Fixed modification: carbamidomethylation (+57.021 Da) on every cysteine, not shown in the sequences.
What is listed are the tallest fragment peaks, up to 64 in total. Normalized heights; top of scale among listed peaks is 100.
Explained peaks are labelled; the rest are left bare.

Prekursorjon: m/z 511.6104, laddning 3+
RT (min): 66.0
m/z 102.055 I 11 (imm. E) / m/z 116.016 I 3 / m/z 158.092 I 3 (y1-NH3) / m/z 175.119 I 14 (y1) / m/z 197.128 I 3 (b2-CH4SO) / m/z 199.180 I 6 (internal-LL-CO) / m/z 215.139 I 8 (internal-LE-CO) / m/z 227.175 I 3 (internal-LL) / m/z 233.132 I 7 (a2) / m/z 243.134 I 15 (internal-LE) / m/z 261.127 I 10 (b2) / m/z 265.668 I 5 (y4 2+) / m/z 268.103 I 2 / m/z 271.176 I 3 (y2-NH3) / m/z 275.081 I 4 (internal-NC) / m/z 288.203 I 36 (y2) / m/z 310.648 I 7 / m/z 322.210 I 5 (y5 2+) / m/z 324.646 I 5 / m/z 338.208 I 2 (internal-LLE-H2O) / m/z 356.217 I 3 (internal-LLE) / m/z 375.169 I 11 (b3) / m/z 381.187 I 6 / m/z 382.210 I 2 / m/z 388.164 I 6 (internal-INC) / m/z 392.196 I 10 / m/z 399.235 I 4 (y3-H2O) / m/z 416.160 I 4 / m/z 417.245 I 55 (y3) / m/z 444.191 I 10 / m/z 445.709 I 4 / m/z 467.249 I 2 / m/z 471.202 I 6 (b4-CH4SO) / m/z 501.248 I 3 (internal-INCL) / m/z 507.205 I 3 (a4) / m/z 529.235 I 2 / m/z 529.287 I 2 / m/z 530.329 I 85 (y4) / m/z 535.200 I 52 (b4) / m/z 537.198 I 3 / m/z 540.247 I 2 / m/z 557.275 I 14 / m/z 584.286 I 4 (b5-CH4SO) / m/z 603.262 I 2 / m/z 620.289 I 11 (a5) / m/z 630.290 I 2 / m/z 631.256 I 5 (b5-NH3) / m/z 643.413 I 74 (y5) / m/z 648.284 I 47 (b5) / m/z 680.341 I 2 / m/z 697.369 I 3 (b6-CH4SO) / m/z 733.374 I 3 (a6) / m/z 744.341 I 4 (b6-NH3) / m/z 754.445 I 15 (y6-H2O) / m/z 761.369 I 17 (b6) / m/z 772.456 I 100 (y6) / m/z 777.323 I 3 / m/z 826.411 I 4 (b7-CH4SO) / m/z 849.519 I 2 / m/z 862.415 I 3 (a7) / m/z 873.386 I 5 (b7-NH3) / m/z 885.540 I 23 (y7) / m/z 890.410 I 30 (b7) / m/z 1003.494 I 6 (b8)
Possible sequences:
1. M[Oxidation]INCLLELLELR	near certain
Modified residues: oxidation on M1; Elemental formula: C66H117N17O20S2; Monoisotopic mass: 1531.8102 Da; Intensity explained: 89%; Cleavages seen: 10 of 11

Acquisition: The sample under study is from Caenorhabditis elegans. Sample conditions: treatment: BS3 cross-linking; dose: 0.5 mM BS3; extract: in-gel trypsin digest of cross-linked bands. Digestion protease: trypsin. The instrument used was Orbitrap Ascend.